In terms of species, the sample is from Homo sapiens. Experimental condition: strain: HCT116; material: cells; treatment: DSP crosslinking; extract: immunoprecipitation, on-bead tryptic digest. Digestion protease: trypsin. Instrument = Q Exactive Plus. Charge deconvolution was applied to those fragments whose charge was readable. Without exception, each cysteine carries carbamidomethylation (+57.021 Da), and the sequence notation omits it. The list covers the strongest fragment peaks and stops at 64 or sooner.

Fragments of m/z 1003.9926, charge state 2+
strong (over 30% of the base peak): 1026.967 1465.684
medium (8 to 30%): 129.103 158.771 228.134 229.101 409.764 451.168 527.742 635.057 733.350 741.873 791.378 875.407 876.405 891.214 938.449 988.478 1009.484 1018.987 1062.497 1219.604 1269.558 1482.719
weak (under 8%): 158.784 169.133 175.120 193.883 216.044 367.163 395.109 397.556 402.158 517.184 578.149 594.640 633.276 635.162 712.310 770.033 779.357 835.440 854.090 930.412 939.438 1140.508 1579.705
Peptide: ILNSNPVMEAFGNACTLR
Probability correct: 90%
Mods: only the fixed ones
Precursor error: -0.4 ppm
Explained intensity: 35%
Backbone bonds with an ion: 7 of 17
From protein: Unconventional myosin-XIX (MYO19, Q96H55)
Protein positions: 172-189
Taxon: Homo sapiens
Neutral mass: 2005.971 Da
Stretches of unproven order: I1-S4, P6-V7, M8-E9, G12-L17
Annotated peaks:
mz,ion
175.120,y1
791.378,y7
938.449,y8
1009.484,y9
1269.558,y11
1465.684,y13
733.350,y13++
1579.705,y14